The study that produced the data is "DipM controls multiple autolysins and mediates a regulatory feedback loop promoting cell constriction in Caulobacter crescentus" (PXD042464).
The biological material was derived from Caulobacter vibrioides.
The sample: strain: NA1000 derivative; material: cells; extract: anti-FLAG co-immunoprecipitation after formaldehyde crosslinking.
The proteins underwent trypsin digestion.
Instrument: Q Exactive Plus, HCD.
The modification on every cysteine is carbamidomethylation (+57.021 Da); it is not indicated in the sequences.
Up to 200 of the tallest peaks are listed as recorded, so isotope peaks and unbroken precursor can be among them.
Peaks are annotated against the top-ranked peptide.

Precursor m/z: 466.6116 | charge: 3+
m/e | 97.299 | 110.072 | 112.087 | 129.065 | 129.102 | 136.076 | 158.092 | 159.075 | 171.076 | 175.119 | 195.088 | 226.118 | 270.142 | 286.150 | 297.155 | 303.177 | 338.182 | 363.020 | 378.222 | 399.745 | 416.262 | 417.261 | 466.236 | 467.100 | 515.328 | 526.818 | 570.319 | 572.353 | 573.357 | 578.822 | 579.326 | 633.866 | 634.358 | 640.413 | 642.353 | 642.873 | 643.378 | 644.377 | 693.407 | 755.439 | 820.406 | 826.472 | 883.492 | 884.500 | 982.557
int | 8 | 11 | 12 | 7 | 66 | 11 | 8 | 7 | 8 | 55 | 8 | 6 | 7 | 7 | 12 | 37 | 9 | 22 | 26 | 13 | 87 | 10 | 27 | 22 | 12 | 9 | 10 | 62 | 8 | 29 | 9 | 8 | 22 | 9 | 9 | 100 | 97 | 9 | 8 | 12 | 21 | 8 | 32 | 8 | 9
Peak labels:
175.119 y_1+
303.177 y_2+
416.262 y_3+
515.328 y_4+
572.353 y_5+
578.822 y_10++
642.873 y_11++
640.413 b_5+
755.439 b_6+
378.222 b_6++
826.472 b_7+
883.492 b_8+
982.557 b_9+
158.092 y_1-NH3+
286.150 y_2-NH3+
570.319 y_10-NH3++
633.866 y_11-H2O++
634.358 y_11-NH3++
129.065 int. AG
112.087 R-NH3 immonium
417.261 y_3+ M+1
573.357 y_5+ M+1
579.326 y_10++ M+1
643.378 y_11++ M+1
884.500 b_8+ M+1
Peptide call: IKRLEDAGVIQR
Confidence in the match: 0.99
Mods: none | Molecular formula: C60H108N20O18 | Precursor mass error: -1.5 ppm | Explained intensity: 70% | Bond coverage: 9 of 11 | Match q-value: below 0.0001 | Protein: Lrp-family transcriptional regulator (CCNA_03281, A0A0H3CCW8) | Position in protein: 42-53 | Species: Caulobacter vibrioides